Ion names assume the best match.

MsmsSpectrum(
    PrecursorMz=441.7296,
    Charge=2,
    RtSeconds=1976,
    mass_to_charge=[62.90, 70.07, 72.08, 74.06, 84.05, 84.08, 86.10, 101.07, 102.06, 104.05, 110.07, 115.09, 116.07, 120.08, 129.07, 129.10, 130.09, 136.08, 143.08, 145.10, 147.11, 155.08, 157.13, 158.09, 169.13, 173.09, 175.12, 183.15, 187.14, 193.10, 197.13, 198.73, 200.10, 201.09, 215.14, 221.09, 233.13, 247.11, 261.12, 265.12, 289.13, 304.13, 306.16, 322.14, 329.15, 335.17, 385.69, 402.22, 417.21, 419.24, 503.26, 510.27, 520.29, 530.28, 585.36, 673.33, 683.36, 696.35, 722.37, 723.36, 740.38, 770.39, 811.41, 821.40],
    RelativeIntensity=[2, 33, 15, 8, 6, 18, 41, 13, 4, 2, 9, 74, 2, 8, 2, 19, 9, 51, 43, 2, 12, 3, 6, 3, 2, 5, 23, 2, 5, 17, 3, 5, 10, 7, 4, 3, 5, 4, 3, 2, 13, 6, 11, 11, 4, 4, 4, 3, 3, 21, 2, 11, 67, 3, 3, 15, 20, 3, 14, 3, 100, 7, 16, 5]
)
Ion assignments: 175.12 y1 +R, 306.16 y2 +M, 419.24 y3 +I, 520.29 y4 +T, 683.36 y5 +Y, 740.38 y6 +G, 811.41 y7 +A, 143.08 b2 +AA, 200.10 b3 +G, 158.09 y1-17, 289.13 y2-17, 402.22 y3-17, 503.26 y4-17, 722.37 y6-18, 723.36 y6-17, 115.09 a2, 101.07 AG-28 internal, 129.07 AG internal, 187.14 TI-28 internal, 193.10 GY-28 internal, 197.13 TI-18 internal, 215.14 TI internal, 221.09 GY internal, 247.11 YT-18 internal, 265.12 YT internal, 304.13 GYT-18 internal, 322.14 GYT internal, 74.06 imm(T), 86.10 imm(L/I), 104.05 imm(M), 136.08 imm(Y)
Matches:
  AAGYTIMR: 0.99
Precursor error: +2.0 ppm
Matched intensity: 71%
Cleavages seen: 7 of 7
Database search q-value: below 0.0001
Observed mass: 881.445 Da
Order not fixed by the main ion series: none

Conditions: The sample: organism: Treponema phagedenis; material: cell pellet. Proteins were digested with trypsin. The data come from Q Exactive.